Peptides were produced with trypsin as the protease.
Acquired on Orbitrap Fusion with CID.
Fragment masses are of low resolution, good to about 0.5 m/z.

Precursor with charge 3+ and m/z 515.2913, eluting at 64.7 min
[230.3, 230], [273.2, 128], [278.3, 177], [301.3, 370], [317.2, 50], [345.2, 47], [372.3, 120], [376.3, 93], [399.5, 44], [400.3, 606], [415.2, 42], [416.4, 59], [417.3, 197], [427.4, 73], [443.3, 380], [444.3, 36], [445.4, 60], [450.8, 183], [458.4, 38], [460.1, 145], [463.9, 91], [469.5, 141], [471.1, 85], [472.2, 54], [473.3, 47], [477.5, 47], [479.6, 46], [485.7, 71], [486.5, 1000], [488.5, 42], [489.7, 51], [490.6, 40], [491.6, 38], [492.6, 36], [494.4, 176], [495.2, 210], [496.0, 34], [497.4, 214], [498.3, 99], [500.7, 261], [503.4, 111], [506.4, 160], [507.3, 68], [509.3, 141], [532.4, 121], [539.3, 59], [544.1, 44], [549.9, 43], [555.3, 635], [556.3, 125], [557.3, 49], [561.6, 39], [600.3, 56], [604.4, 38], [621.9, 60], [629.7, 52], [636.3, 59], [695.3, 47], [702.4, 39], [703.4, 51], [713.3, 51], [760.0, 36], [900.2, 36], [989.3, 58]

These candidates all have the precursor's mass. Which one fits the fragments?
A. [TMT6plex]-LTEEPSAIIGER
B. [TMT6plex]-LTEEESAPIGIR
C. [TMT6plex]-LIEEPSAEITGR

The answer is [TMT6plex]-LTEEESAPIGIR, option B. Matches (b and y ions) = 3 for A, 9 for B and 0 for C.

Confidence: very high, 99%
What each peak is:
m/z 345.2: y3 +GIR
m/z 458.4: y4 +I
m/z 555.3: y5 +P
m/z 278.3: y5^2
m/z 713.3: y7 +SA
m/z 486.5: y9^2 +EE
m/z 702.4: b4
m/z 460.1: b6^2 +ES
m/z 495.2: b7^2 +A
m/z 600.3: b9^2 +PI
m/z 450.8: b6-H2O^2
m/z 509.3: prec-H2O^3
m/z 556.3: y5 M+1